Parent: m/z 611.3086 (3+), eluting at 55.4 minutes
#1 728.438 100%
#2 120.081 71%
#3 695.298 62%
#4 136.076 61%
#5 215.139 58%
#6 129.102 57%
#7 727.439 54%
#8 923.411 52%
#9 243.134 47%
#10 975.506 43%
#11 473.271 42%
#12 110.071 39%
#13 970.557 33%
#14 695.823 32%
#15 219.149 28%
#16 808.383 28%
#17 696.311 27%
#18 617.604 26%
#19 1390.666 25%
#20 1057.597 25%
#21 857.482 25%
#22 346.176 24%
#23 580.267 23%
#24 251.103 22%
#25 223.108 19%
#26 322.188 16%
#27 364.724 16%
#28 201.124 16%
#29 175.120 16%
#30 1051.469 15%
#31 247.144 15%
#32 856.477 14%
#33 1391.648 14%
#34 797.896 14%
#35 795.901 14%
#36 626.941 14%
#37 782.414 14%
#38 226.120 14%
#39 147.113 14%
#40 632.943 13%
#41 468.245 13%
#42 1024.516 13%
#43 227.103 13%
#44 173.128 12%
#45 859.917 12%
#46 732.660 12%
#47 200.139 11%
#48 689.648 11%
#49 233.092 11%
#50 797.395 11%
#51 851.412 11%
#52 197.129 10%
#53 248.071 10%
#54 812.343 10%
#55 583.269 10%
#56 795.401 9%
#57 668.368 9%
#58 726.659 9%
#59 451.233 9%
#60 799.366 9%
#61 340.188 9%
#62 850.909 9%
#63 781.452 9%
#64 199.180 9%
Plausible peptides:
* LEAKPELQDLDEEFR - 0.99
PTMs: none
Calculated monoisotopic mass: 1830.9000 Da
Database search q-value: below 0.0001
Protein match: WASH complex subunit 5 (Washc5, Q8C2E7)
Species: Mus musculus
Measured neutral mass: 1830.904 Da
Assigned peaks: imm F = 120.081, y(1) = 175.120, a(2) = 215.139, y(3)++ = 226.120, b(2) = 243.134, y(2) = 322.188, internal PEL = 340.188, y(3) = 451.233, internal PELQ = 468.245, y(4) = 580.267, internal PELQD = 583.269, b(6) = 668.368, y(5) = 695.298, y(11)++ = 695.823, b(7) = 781.452, y(13)++ = 795.401, y(13)++ isotope = 795.901, y(6) = 808.383, y(14)-H2O++ = 850.909, y(14)-NH3++ = 851.412, y(14)++ = 859.917, y(7) = 923.411, b(9) = 1024.516, y(8) = 1051.469, y(11) = 1390.666

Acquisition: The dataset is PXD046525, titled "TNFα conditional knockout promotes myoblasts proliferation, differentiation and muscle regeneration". In terms of species, the sample is from Mus musculus. Nuclear/cytoplasmic protein kit extraction, sonication, acetone precipitation, trypsin digestion, DTT/IAA; nanoLC (EASY-nLC 1200, 25 cm C18, 90 min gradient) on Orbitrap Exploris 480 with FAIMS (-45/-65 V), DDA top-25 HCD. Experimental condition: material: primary myoblasts; genotype: floxed control (Tnf flox); time: 2 days differentiation; extract: cytoplasmic protein fraction. Digestion: trypsin. Acquired on Orbitrap Exploris 480 with HCD.